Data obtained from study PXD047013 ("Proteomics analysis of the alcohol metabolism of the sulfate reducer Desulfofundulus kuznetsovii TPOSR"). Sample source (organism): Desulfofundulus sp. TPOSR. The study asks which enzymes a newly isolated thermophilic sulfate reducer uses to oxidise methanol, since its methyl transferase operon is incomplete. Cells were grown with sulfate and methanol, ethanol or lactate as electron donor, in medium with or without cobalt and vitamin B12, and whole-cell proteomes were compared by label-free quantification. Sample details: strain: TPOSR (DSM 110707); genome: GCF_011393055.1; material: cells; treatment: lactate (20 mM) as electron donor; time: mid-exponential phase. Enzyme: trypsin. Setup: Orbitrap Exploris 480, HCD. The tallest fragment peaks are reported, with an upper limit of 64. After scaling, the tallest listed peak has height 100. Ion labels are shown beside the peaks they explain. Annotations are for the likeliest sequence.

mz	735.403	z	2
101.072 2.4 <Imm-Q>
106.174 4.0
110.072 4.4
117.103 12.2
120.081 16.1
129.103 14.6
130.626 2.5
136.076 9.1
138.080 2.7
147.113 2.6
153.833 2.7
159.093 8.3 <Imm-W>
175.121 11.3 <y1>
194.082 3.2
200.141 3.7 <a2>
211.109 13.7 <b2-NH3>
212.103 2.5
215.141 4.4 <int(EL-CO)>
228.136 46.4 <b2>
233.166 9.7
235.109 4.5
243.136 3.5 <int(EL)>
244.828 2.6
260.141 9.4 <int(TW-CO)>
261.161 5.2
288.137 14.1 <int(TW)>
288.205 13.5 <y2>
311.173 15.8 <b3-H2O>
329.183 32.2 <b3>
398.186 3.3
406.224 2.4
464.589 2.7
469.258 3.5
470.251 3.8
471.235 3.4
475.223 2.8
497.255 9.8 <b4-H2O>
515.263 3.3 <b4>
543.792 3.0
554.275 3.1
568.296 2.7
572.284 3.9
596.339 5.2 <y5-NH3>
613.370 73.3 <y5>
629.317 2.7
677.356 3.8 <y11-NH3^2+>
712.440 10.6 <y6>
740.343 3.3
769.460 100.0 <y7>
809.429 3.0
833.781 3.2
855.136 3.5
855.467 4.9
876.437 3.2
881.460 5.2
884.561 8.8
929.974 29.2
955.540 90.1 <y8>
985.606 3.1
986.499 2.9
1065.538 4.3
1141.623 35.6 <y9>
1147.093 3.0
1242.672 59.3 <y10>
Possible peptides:
- VQTWWGVPVELR: very high, 99%
Mods: none
Source protein: DNA-directed DNA polymerase (SAMN02745219_01380, A0A1M6F6J7)
Residues whose order the peaks leave open: V1-Q2, P8-E10